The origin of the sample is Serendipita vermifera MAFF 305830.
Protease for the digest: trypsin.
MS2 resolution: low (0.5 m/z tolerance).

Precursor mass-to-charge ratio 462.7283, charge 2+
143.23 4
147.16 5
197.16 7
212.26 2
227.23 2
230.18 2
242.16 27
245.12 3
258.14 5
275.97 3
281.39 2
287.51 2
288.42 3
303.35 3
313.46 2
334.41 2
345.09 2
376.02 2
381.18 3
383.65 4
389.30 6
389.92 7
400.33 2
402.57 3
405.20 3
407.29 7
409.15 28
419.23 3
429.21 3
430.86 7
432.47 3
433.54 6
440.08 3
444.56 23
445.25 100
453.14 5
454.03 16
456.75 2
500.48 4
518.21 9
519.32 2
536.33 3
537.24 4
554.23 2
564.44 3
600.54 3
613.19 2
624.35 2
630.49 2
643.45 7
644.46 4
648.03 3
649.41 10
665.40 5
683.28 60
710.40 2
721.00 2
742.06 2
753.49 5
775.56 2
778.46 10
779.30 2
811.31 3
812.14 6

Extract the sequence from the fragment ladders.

Neutral mass 923.442 Da (precursor m/z 462.7283, 2+).

y ions, from the C-terminus, starting at water plus a proton (19.018):
y1 147.16: +128.14 = K/Q
y3 407.29: +260.13 = tentatively E + M, or F + L/I, or L/I + M(+15.99), or P + Y, order unknown
y4 536.33: +129.04 = E
y5 683.28: +146.95 = F
Last y -> MH+ (whole peptide): 241.17 = tentatively K/Q + L/I, order unknown

b series, N-terminal residue first, counted from a proton (1.007):
b2 242.16: +241.15 = tentatively K/Q + L/I, order unknown
b? 649.41: +407.25 = residues left unassigned
b? 778.46: +129.05 = E
Step from the final b ion to the whole peptide (MH+ - H2O): 127.98 = K/Q

Given the precursor mass, the b ion at 649.41 and the y ion at 407.29 break bonds that are 131.24 apart: M

Partial sequence: {241.15}FEME(K/Q).

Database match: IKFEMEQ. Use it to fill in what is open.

IK accounts for the 241.15 gap (calc. 241.179).
The whole peptide comes to 923.442 Da, against 923.442 measured.

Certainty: 0.99
Interpreted peaks: 683.28 [y(5)] | 242.16 [b(2)] | 454.03 [precursor-H2O++] | 649.41 [b(5)] | 778.46 [b(6)] | 518.21 [y(4)-H2O or b(4)] | 407.29 [y(3)] | 258.14 [y(2)-H2O] | 665.40 [y(5)-H2O] | 147.16 [y(1)] | 536.33 [y(4)] | 779.30 [b(6) M+1]